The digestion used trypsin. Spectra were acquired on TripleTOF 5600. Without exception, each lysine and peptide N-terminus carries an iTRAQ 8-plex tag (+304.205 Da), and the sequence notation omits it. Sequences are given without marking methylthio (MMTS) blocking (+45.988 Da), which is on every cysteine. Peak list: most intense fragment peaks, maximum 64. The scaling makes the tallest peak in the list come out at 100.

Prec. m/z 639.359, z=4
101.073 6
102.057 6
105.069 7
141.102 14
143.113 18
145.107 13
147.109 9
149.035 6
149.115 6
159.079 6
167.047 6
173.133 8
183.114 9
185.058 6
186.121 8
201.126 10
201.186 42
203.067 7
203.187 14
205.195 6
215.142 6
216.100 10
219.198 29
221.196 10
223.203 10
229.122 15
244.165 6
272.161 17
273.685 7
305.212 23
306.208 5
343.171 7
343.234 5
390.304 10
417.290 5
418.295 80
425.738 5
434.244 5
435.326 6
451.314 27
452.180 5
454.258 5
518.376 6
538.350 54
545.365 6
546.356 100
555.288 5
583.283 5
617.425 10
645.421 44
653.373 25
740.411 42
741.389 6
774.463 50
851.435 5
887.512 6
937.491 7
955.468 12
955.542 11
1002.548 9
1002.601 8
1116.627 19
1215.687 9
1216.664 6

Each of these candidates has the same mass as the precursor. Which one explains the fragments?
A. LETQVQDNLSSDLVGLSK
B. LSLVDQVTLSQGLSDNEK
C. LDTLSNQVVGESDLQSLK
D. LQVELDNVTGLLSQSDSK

Option D: LQVELDNVTGLLSQSDSK.

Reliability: 99%
Fragment ions:
mz,ion
203.07,internal SD
272.16,internal TGL
305.21,whole tag
390.30,a1
418.30,b1
425.74,y5-H2O++
451.31,y1
538.35,y2
546.36,b2
617.43,a3
645.42,b3
653.37,y3
740.41,y4
774.46,b4
851.44,y5-NH3
937.49,y6-H2O
1116.63,b7
1215.69,b8